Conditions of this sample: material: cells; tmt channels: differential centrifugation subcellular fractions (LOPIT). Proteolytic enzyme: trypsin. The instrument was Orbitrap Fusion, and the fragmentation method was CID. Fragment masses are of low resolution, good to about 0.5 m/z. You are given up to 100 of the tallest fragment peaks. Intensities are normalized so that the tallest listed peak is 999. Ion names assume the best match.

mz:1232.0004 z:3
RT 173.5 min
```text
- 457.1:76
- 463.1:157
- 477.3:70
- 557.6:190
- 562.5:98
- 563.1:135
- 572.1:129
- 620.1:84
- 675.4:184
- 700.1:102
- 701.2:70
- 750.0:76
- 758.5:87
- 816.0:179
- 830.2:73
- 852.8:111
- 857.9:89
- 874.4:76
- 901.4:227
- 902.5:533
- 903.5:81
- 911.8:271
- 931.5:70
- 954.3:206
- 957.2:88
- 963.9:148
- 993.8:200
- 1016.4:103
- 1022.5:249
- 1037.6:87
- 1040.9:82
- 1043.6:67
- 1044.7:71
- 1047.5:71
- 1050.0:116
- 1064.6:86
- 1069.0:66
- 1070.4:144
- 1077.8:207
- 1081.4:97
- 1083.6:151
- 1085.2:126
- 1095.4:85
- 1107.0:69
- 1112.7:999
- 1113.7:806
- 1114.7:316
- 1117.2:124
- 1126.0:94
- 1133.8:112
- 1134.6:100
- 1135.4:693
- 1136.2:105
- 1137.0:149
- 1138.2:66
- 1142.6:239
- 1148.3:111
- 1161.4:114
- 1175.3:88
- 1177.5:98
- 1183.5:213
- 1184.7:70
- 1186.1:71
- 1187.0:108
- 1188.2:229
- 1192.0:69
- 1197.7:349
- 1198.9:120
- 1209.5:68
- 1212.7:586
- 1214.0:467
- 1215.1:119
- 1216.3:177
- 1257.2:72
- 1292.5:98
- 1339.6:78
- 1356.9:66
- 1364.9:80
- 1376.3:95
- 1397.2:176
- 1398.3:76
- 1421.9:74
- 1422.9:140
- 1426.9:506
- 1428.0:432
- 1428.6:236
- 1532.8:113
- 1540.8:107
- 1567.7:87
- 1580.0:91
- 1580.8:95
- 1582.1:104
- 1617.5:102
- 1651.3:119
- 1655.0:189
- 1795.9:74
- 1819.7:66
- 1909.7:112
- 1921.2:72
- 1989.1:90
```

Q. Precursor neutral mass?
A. The expression (m/z − 1.00728) × 3 evaluates to 3692.979 Da.

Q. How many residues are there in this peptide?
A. 30 residues.

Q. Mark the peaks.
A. 463.1 [y2 +SK[+229.1629]], 562.5 [y3 +V], 675.4 [y4 +I], 477.3 [y6++ +DY], 557.6 [y7++ +C[+57.0215]], 1212.7 [y8 +V], 1426.9 [y10 +DV], 1137.0 [y18++], 1187.0 [y19++ +V], 1397.2 [y23++], 902.5 [b7], 1112.7 [b9 +PI], 1421.9 [b12 +IPV], 1580.0 [b14 +SA], 1197.7 [a10], 903.5 [b7 M+1], 1428.0 [y10 M+1]

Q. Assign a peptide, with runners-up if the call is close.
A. [+229.1629]-GTIAENSPIIPVSAQLGYNIDVVC[+57.0215]DYIVSK[+229.1629], almost certain

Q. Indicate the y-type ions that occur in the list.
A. y2, y3, y4, y6, y7, y8, y10, y18, y19 and y23.